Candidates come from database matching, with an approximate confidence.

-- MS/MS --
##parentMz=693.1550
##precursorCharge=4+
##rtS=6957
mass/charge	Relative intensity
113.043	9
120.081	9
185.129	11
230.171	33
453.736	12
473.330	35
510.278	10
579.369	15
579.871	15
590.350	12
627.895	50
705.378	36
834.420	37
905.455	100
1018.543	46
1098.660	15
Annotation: 473.330 (y(2)) | 579.369 (y(6)^2) | 627.895 (y(7)^2) | 590.350 (b(3)) | 705.378 (b(4)) | 834.420 (b(5)) | 905.455 (b(6)) | 1018.543 (b(7)) | 185.129 (internal-AI) | 120.081 (imm F) | 230.171 (intact tag) | 579.871 (y(6)^2 M+1)
Sequence: [+229.1629]-NVFDEAILAALEPPETK[+229.1629]PK[+229.1629] (90%)
PTMs: a TMT 6/10/11-plex tag on the N-terminus, a TMT 6/10/11-plex tag on K17 and a TMT 6/10/11-plex tag on K19; Formula: C119[13C]12H212N25[15N]3O36; Calculated monoisotopic mass: 2768.5933 Da; Explained intensity: 89%; Cleavages seen: 8 of 18; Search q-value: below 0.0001; Organism: Danio rerio; Observed mass: 2768.591 Da; Order taken from the database: N1-F3, L8-E12, P14-K17, P18-K19

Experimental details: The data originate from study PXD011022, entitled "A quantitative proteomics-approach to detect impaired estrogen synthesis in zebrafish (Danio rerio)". Sample source (organism): Danio rerio. Experimental condition: material: testis; time: 21 days exposure. The proteins had been digested by trypsin. The instrument used was Q Exactive.